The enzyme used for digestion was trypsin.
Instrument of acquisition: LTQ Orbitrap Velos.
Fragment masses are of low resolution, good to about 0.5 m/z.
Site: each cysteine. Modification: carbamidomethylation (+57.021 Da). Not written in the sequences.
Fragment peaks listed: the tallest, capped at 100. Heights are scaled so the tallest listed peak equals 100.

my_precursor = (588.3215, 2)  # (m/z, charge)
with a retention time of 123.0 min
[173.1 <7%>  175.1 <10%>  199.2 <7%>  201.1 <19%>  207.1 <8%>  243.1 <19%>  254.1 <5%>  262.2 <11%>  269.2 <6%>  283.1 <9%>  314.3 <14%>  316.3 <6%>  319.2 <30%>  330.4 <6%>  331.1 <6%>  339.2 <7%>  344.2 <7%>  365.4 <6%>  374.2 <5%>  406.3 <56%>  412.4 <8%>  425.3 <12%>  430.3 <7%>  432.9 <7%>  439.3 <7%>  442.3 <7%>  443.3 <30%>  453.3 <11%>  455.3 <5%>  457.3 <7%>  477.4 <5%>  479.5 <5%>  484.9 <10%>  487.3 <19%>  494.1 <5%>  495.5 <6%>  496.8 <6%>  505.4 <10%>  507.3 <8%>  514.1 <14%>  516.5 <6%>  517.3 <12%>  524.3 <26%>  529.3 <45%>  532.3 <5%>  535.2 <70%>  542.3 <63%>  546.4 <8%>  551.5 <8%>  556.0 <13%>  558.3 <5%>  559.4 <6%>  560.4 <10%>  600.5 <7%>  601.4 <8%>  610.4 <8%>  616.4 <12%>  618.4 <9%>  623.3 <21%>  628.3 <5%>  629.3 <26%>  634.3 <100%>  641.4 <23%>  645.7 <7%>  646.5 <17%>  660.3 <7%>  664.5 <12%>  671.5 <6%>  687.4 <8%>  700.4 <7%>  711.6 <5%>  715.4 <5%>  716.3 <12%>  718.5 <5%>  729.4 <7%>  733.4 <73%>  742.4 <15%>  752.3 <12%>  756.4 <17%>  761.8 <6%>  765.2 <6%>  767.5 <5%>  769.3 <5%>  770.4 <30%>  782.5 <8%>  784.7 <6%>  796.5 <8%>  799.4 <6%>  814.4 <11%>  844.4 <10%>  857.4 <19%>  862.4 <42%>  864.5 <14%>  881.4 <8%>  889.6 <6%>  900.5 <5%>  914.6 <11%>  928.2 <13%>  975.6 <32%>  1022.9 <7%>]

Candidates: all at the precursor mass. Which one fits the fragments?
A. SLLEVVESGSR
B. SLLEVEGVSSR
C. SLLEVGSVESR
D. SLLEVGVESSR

Pick A, SLLEVVESGSR.

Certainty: 99%
Matched peaks: y6 at 634.3, y7 at 733.4, y5 at 535.2, b5 at 542.3, y4 at 406.3, y8 at 862.4, y9 at 975.6, b7 at 770.4, y3 at 319.2, b4 at 443.3, b5-H2O at 524.3, b6 at 641.4, b6-H2O at 623.3, b8 at 857.4, b2 at 201.1, a7 at 742.4, b3 at 314.3, y7-NH3 at 716.3, b4-H2O at 425.3, y2 at 262.2, b9 at 914.6, y1 at 175.1, y8-H2O at 844.4, a2 at 173.1, y7-H2O at 715.4